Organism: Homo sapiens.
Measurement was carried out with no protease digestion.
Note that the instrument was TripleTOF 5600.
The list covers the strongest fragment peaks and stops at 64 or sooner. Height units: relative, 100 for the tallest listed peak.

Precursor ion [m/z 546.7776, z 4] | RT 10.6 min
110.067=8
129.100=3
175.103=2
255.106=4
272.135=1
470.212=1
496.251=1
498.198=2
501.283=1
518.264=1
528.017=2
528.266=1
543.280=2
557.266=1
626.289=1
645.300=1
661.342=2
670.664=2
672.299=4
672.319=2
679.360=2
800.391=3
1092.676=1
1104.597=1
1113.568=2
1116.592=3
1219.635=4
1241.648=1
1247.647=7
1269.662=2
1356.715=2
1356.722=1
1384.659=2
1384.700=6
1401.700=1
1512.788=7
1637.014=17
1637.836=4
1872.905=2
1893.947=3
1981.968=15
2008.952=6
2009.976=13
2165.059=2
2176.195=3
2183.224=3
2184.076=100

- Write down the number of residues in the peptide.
  Residue count: 19.

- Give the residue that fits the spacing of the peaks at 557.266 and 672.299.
  The step is 115.033; aspartate (D) has residue mass 115.027 and matches it.

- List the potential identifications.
  - DRPFERTITMHKDSTGHVG | 99%

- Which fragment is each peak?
  175.103: y2
255.106: b2-NH3
272.135: b2
543.280: b13 3+
557.266: y6
645.300: b5
670.664: b17 3+
672.299: y7
800.391: y8
1116.592: b9
1219.635: a10
1247.647: b10
1384.659: b11
1512.788: b12
1872.905: b16
1981.968: a17
2009.976: b17
2184.076: precursor

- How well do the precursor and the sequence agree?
  Calculated m/z 546.7708 implies an error of +12.4 ppm.

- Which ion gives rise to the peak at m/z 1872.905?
  Assignment for m/z 1872.905: b16, i.e. the first 16 residues (DRPFERTITMHKDSTG), charge 1+.

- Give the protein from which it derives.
  Syntenin-1 (SDCBP, O00560), residues 192 to 210.